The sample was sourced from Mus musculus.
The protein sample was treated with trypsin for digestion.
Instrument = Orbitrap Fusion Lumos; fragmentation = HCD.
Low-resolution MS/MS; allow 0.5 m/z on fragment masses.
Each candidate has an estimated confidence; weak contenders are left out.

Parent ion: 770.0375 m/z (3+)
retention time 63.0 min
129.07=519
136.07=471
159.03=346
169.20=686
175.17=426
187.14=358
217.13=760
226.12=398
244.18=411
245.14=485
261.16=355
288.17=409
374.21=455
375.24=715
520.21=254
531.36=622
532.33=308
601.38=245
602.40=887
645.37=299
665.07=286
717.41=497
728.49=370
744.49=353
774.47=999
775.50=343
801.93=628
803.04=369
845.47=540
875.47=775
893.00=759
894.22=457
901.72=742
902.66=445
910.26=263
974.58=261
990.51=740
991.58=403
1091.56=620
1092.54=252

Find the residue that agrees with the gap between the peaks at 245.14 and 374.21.
Difference 129.07, in line with glutamate (E) (residue mass 129.04).

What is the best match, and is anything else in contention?
LMELSATVENETDTGDAGVSLR (confident, 99%)

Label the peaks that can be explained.
175.17  y1
217.13  a2
245.14  b2
288.17  y2
374.21  b3
375.24  y3
531.36  y5
602.40  y6
645.37  b6
717.41  y7
774.47  y8
775.50  y8 isotope
845.47  b8
875.47  y9
974.58  b9
990.51  y10
991.58  y10 isotope
1091.56  y11
1092.54  y11 isotope

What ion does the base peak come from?
The ion y8 accounts for m/z 774.47: the last 8 residues (GDAGVSLR), charge 1+.

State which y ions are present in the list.
y1, y2, y3, y5, y6, y7, y8, y9, y10 and y11.

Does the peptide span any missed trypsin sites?
No missed sites.